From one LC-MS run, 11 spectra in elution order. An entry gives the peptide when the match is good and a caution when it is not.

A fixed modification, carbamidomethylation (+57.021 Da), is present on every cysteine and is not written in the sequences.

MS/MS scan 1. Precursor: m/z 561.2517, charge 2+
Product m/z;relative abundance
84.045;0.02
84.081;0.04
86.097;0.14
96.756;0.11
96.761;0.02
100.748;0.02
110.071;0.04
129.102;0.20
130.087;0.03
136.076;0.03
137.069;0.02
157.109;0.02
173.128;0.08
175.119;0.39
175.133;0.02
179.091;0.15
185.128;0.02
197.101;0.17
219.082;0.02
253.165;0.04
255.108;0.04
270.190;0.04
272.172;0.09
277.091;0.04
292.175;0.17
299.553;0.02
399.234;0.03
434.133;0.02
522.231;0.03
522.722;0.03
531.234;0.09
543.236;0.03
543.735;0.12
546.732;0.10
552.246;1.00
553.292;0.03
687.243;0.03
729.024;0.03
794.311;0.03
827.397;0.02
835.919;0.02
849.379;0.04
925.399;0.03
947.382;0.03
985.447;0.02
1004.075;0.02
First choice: none found

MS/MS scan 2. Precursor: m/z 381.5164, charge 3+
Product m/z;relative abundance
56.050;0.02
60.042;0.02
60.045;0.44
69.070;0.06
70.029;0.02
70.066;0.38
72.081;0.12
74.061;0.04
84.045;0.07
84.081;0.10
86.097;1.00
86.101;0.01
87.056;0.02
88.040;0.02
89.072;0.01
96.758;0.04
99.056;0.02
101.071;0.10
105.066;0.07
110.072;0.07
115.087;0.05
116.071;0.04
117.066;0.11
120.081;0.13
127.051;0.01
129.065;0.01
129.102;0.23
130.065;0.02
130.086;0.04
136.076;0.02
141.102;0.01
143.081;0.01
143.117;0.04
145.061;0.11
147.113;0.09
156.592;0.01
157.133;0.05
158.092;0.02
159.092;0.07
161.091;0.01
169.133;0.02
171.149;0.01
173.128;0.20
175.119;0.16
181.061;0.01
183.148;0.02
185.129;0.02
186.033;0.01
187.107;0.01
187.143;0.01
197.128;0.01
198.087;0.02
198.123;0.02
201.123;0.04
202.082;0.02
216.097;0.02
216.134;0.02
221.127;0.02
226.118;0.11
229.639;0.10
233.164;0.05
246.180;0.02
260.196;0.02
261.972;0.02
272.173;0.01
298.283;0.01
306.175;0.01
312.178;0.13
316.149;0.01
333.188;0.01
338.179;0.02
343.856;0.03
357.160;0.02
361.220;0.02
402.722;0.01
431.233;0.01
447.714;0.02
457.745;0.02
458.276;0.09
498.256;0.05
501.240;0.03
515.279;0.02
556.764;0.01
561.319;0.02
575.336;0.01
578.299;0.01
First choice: SGSQGDLWHR [unlikely]
Annotation: 175.119 y1, 312.178 y2, 156.592 y2(2+), 498.256 y3, 306.175 y4(2+), 145.061 b2, 158.092 y1-17, 447.714 y7-17(2+), 127.051 b2-18, 60.045 a1, 117.066 a2, 198.087 SQ-18 internal, 216.097 SQ internal, 84.045 imm Q-17, 86.097 imm L/I, 88.040 imm D, 101.071 imm Q, 110.072 imm H, 159.092 imm W

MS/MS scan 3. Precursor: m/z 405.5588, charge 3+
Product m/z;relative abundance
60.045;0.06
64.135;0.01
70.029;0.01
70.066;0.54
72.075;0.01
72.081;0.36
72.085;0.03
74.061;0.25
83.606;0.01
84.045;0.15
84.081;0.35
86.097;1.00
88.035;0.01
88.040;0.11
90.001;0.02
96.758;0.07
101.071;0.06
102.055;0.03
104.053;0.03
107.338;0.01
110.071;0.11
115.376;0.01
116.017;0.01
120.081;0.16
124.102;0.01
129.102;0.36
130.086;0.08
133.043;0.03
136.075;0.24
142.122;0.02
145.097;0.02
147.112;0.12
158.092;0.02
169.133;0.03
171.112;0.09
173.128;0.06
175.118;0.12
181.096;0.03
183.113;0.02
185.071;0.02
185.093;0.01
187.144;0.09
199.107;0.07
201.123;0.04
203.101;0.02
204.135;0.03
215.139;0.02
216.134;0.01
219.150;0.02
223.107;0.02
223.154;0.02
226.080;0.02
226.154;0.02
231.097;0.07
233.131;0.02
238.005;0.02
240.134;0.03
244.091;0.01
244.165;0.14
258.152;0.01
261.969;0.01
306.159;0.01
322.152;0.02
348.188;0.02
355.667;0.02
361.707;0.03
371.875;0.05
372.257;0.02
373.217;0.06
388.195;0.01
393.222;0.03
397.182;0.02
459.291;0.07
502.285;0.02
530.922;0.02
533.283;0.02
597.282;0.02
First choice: TPTEVDLSKPK [unlikely]
Annotation: 147.112 y1, 74.061 y1(2+), 244.165 y2, 372.257 y3, 459.291 y4, 371.875 y10(3+), 199.107 b2, 129.102 y1-18, 130.086 y1-17, 226.154 y2-18, 181.096 b2-18, 171.112 a2, 173.128 LS-28 internal, 183.113 LS-18 internal, 201.123 LS internal, 203.101 TE-28 internal, 216.134 SK internal, 231.097 TE internal, 60.045 imm S, 70.066 imm P, 72.081 imm V, 84.045 imm E-18, 84.081 imm K-17, 86.097 imm L/I, 88.040 imm D, 102.055 imm E

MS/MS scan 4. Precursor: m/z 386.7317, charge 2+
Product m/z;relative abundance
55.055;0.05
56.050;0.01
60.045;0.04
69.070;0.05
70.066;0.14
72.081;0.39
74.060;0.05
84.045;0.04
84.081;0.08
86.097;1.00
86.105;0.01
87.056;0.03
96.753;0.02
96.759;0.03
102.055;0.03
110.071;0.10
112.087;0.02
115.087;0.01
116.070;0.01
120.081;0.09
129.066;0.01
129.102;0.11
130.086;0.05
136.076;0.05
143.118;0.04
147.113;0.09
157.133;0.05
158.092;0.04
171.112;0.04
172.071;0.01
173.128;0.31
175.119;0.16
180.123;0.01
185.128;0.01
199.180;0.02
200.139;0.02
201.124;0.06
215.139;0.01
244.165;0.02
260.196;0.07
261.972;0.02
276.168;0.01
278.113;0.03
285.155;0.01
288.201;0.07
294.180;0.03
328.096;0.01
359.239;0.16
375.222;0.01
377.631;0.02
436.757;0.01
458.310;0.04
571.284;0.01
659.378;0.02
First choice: IGNLDIK [possible] or IGNLDLK [unlikely]
The I/L forms fit the peaks equally well.
Annotation (first sequence): 147.113 y1, 260.196 y2, 375.222 y3, 171.112 b2, 285.155 b3, 129.102 y1-18, 130.086 y1-17, 143.118 a2, 84.081 imm K-17, 86.097 imm L/I, 87.056 imm N

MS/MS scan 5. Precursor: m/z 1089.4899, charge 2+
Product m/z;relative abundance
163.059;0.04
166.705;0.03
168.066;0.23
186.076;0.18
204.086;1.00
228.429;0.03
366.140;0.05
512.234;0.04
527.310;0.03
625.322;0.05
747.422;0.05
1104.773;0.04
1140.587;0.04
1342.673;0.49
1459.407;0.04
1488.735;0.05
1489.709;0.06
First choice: no peptide assigned

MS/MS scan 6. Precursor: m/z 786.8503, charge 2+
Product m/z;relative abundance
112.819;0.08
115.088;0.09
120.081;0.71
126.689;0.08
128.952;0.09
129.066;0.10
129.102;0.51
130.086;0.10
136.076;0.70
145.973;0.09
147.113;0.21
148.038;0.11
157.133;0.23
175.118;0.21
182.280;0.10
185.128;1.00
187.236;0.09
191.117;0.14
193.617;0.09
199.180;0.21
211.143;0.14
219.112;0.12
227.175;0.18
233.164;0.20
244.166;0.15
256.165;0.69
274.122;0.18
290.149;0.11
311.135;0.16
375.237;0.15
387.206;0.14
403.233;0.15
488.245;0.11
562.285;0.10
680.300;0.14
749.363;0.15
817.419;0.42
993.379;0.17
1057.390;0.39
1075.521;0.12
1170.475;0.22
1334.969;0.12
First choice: LAAFLDM[+15.9949]DEDNFR [likely]
Annotation: 175.118 y1, 680.300 y5, 1057.390 y8, 1170.475 y9, 185.128 b2, 256.165 b3, 403.233 b4, 157.133 a2, 375.237 a4, 191.117 AF-28 internal, 219.112 AF internal, 290.149 AAF internal, 120.081 imm F

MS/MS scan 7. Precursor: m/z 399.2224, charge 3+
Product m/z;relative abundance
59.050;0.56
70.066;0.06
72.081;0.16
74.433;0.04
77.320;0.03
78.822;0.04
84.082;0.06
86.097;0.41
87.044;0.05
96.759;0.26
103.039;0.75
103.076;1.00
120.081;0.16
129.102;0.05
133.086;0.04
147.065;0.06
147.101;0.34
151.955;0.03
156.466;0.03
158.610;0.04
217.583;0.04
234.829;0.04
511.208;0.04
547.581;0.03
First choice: no reliable match

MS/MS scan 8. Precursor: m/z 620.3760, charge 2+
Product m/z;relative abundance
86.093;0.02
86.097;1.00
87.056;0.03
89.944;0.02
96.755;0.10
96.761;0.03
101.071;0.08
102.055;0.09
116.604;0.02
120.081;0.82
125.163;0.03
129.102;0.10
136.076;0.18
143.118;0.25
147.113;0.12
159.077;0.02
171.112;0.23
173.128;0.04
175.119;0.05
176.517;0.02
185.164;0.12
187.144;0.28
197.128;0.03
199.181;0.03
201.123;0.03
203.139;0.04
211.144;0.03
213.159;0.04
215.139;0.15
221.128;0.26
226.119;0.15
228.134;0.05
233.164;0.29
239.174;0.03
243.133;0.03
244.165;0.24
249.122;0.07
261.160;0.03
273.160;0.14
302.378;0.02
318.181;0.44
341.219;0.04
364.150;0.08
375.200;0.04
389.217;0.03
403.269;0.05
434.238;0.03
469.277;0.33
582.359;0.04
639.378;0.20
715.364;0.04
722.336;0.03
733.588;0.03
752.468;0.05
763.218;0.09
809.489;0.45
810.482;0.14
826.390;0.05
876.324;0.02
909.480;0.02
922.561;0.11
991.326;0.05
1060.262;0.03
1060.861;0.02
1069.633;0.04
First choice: no confident match

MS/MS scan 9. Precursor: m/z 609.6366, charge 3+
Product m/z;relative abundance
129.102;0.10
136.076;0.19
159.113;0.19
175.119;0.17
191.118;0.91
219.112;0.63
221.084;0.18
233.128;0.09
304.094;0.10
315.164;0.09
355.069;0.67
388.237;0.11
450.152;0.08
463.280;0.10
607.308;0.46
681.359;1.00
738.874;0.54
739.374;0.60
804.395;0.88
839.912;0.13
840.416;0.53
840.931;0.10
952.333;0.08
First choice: no confident match

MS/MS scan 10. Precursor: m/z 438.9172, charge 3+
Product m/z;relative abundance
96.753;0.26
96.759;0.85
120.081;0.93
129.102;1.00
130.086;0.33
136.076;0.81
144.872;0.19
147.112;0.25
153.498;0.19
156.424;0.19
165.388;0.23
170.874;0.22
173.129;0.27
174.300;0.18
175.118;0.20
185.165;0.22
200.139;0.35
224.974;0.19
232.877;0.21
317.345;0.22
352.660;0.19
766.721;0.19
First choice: no reliable match

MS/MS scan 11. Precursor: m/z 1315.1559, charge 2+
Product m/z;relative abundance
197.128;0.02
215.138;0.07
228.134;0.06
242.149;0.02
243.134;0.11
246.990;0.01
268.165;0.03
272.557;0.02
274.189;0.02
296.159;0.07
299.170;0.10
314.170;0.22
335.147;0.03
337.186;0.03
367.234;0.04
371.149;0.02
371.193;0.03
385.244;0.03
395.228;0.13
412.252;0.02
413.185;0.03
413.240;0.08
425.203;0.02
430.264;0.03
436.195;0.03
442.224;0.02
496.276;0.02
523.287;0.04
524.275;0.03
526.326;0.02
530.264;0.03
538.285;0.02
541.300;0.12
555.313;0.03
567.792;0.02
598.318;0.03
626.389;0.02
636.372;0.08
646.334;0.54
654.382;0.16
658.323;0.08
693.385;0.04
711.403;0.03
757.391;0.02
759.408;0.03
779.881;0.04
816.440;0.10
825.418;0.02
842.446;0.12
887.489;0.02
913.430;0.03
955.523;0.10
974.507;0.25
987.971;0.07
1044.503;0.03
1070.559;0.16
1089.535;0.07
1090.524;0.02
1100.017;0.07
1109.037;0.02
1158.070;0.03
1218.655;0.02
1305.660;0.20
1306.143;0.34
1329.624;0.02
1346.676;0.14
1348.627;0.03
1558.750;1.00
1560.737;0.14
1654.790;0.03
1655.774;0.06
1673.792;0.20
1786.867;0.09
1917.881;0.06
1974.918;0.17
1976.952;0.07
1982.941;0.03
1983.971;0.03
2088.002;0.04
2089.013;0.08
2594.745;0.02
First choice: none found

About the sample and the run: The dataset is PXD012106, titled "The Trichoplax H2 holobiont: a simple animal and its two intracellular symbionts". The sample derives from Trichoplax sp. H2. Enzyme: trypsin. MS/MS on Q Exactive, fragmentation by HCD.